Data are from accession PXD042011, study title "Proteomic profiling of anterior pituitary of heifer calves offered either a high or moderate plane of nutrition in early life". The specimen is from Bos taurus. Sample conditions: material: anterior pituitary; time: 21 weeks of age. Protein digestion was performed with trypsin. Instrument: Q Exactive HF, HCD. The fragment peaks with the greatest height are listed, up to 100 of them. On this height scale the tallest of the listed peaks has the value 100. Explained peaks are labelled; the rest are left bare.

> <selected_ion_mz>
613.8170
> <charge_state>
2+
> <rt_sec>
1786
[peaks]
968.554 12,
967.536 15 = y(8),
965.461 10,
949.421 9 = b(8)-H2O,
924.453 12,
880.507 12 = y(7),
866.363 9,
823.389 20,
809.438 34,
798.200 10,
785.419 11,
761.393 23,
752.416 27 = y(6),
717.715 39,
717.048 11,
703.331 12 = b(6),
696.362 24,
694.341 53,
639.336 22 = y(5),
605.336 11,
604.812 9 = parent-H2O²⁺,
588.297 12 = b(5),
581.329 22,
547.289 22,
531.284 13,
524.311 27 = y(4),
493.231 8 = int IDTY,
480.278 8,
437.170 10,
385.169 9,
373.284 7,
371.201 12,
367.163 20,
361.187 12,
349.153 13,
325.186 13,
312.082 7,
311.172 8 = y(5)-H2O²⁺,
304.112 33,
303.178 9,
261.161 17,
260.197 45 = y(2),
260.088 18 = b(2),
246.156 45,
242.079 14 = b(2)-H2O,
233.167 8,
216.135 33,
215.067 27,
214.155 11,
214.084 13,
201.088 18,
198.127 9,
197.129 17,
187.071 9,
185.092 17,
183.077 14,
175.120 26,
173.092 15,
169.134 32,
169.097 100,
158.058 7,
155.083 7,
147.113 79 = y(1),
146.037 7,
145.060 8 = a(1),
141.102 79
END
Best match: (cam)-DSSKIDTYLK, 0.60; alternatively D(cam)SSKIDTYLK, 0.10; alternatively anything else, 0.30
The peaks do not settle the modification site.